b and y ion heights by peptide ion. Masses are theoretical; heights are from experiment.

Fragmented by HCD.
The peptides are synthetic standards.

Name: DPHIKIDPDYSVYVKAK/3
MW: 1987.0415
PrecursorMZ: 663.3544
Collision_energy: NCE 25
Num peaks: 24
147.113 9 y1
213.087 9 b2
218.150 18 y2
346.245 9 y3
350.146 9 b3
352.708 18 b6²⁺
410.222 27 b7²⁺
445.313 18 y4
458.748 18 b8²⁺
479.274 27 y8²⁺
516.261 18 b9²⁺
585.314 100 y10²⁺
597.793 27 b10²⁺
608.377 73 y5
641.309 18 b11²⁺
704.409 27 b6
707.445 27 y6
763.417 18 y13²⁺
794.477 45 y7
819.436 27 b7
819.959 18 y14²⁺
888.488 18 y15²⁺
957.540 18 y8
1169.620 9 y10

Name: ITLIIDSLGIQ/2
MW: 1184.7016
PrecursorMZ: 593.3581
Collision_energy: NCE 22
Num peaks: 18
147.076 100 y1
215.139 7 b2
260.160 12 y2
317.182 15 y3
328.223 10 b3
430.266 8 y4
441.307 32 b4
517.298 15 y5
554.391 19 b5
632.325 27 y6
669.418 11 b6
745.409 22 y7
756.450 10 b7
858.493 5 y8
869.534 8 b8
926.556 49 b9
971.577 5 y9
1039.640 23 b10

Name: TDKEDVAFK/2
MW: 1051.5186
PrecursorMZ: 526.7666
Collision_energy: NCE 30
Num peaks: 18
147.113 81 y1
217.082 22 b2
294.181 49 y2
344.661 5 b6²⁺
345.177 8 b3
365.218 16 y3
418.729 100 y7²⁺
464.287 30 y4
474.219 14 b4
476.243 57 y8²⁺
579.314 27 y5
589.246 19 b5
688.315 11 b6
708.356 70 y6
759.352 24 b7
836.451 62 y7
906.420 11 b8
951.478 8 y8

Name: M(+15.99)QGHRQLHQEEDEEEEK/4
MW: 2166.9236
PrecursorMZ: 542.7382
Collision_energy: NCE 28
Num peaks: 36
147.113 25 y1
276.101 11 b2
276.155 42 y2
332.145 4 y5²⁺
333.123 2 b3
335.500 2 b8³⁺
378.186 16 b9³⁺
389.659 5 y6²⁺
405.198 15 y3
421.200 47 b10³⁺
434.216 7 b7²⁺
464.214 31 b11³⁺
502.557 35 b12³⁺
502.746 51 b8²⁺
534.241 76 y4
545.571 11 b13³⁺
566.775 16 b9²⁺
566.924 4 y13³⁺
582.731 13 y9²⁺
588.585 11 b14³⁺
612.610 15 y14³⁺
626.283 7 b5
631.296 15 b10²⁺
631.617 100 y15³⁺
663.283 31 y5
674.303 33 y16³⁺
695.818 11 b11²⁺
753.331 25 b12²⁺
754.341 4 b6
778.310 49 y6
817.852 24 b13²⁺
867.425 9 b7
882.374 27 b14²⁺
907.353 40 y7
946.895 9 b15²⁺
1036.395 18 y8

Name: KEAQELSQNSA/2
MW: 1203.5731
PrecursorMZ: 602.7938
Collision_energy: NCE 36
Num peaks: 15
177.087 100 y2
258.145 16 b2
291.130 21 y3
293.645 9 b5²⁺
329.182 25 b3
350.187 5 b6²⁺
393.703 10 b7²⁺
419.188 5 y4
457.241 28 b4
514.754 8 b9²⁺
586.283 98 b5
699.367 96 b6
786.399 46 b7
914.458 65 b8
1028.501 27 b9

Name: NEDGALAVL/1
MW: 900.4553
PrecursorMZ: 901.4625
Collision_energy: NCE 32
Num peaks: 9
231.170 15 y2
244.093 100 b2
302.207 2 y3
359.120 30 b3
416.141 40 b4
487.178 84 b5
600.262 39 b6
671.299 48 b7
770.368 16 b8

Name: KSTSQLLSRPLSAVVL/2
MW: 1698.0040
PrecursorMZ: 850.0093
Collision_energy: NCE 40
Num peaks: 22
132.102 22 y1
216.134 41 b2
231.170 53 y2
317.182 16 b3
501.291 25 b9²⁺
532.273 12 b5
606.359 19 b11²⁺
645.357 25 b6
649.875 50 b12²⁺
685.394 62 b13²⁺
734.928 19 b14²⁺
758.441 19 b7
854.546 22 y8
941.578 75 y9
1001.574 19 b9
1054.662 100 y10
1167.746 69 y11
1295.805 25 y12
1369.780 19 b13
1382.837 37 y13
1483.884 22 y14
1570.916 12 y15

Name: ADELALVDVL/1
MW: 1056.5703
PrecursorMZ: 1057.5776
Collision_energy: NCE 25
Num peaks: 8
316.114 10 b3
429.198 22 b4
500.235 68 b5
558.350 6 y5
613.319 100 b6
712.388 56 b7
827.415 65 b8
926.483 42 b9